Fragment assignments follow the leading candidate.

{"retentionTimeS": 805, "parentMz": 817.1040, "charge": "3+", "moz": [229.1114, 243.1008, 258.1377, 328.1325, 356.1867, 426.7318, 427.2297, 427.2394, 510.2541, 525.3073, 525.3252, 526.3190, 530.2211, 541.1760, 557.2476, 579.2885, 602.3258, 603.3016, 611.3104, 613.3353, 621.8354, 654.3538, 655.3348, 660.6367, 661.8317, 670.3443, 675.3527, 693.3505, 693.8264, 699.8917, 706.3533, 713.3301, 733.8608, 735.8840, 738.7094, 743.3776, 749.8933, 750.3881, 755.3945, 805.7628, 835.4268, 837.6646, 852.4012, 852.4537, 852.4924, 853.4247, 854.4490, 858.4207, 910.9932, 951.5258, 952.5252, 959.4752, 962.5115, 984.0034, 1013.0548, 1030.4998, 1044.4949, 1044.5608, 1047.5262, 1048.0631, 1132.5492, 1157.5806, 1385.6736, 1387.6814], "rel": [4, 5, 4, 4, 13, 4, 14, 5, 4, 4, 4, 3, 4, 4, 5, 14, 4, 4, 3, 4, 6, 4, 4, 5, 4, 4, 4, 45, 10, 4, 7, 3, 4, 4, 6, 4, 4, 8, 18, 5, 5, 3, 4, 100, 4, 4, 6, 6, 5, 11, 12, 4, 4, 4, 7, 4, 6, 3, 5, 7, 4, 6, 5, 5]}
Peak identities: y4 525.31, y5 +E 654.35, y6 +T 755.39, y7 +P 852.45, y7++ 426.73, y8 +V 951.53, y16++ 910.99, b4 356.19, b5 +A 427.23, b11 1044.49, b12 +I 1157.58, b12++ 579.29, b14 +LD 1385.67, b14++ 693.35, b15++ +I 749.89, y7-NH3 835.43, y17-H2O++ 952.53, b7-H2O 611.31, internal PTEIHQ 706.35
Best hit: [+57.0215]-AGGLATTGDKDILDIVPTEIHQK (65%); else another sequence or form (35%)
Neutral mass: 2448.290 Da

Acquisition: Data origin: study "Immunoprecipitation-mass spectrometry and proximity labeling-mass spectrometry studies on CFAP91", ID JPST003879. Source organism: Mus musculus. Sample details: method: nanoLC-MS/MS, timsTOF Pro. Protein digestion was performed with trypsin.